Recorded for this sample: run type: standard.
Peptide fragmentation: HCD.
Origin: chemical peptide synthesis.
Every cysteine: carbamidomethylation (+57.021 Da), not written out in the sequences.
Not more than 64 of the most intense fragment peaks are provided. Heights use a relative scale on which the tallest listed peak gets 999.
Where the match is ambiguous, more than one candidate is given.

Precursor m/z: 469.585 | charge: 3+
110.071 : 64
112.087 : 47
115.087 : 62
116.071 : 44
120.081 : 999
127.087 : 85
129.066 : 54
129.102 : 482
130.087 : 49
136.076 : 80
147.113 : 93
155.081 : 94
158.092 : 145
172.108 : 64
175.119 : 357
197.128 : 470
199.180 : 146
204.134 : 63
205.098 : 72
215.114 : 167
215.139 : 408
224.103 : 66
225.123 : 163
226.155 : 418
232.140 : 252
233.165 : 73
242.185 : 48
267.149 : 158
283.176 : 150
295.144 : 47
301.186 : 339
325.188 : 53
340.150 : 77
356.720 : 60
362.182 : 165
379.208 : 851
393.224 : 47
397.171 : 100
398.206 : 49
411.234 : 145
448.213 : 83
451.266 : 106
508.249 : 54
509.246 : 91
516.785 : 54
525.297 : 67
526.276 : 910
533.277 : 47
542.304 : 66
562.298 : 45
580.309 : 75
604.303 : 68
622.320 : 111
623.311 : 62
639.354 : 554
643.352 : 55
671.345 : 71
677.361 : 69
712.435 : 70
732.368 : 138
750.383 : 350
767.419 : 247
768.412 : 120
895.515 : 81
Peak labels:
m/z 175.119: y1 +R
m/z 232.140: y2 +G
m/z 379.208: y3 +F
m/z 526.276: y4 +F
m/z 767.419: y6 +QI
m/z 895.515: y7 +K
m/z 525.297: y9²⁺ +GP
m/z 158.092: y1-NH3
m/z 215.114: y2-NH3
m/z 362.182: y3-NH3
m/z 509.246: y4-NH3
m/z 516.785: y9-NH3²⁺
m/z 225.123: b2-H2O
m/z 340.150: b3-H2O
m/z 397.171: b4-H2O
m/z 622.320: b6-H2O
m/z 750.383: b7-H2O
m/z 215.139: a2
m/z 127.087: internal GP-CO
m/z 155.081: internal GP
m/z 205.098: internal FG
m/z 226.155: internal PK
m/z 267.149: internal FF-CO
m/z 283.176: internal GPK
m/z 295.144: internal FF
m/z 398.206: internal DGPK
m/z 411.234: internal GPKQ
m/z 112.087: immonium R-NH3
m/z 120.081: immonium F
ID: ELDGPKQIFFGR - 99%
Elemental formula: C65H99N17O18
Calculated monoisotopic mass: 1405.7354 Da
Backbone bonds with an ion: 7 of 11
Observed mass: 1405.733 Da
Residues whose order the peaks leave open: E1-D3, G4-P5, Q7-I8